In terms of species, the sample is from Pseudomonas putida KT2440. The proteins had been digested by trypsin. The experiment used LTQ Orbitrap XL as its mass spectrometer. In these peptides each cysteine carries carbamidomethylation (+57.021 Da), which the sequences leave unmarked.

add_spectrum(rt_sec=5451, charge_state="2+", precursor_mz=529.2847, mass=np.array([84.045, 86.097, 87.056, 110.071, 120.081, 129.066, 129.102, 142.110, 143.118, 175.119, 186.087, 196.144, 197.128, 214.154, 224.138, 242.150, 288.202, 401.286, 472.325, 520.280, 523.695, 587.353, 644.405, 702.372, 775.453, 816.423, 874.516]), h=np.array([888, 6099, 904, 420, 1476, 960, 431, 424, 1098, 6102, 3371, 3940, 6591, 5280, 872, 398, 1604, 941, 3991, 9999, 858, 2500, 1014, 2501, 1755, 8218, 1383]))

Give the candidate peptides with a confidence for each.
QINDDALIR
Estimated confidence: firm

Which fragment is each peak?
y1: 175.12
y2: 288.20
y3: 401.29
y4: 472.33
y5: 587.35
y6: 702.37
y7: 816.42
b2: 242.15
b2-H2O: 224.14
a2: 214.15
precursor-H2O^2+: 520.28
immonium Q-NH3: 84.05
immonium L/I: 86.10
immonium N: 87.06

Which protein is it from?
Histidine kinase (PP_4910, Q88DB7), residues 437 to 445.

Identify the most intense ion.
m/z 520.280 is assigned as precursor-H2O^2+, that is, the whole peptide after loss of water.

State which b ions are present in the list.
b2.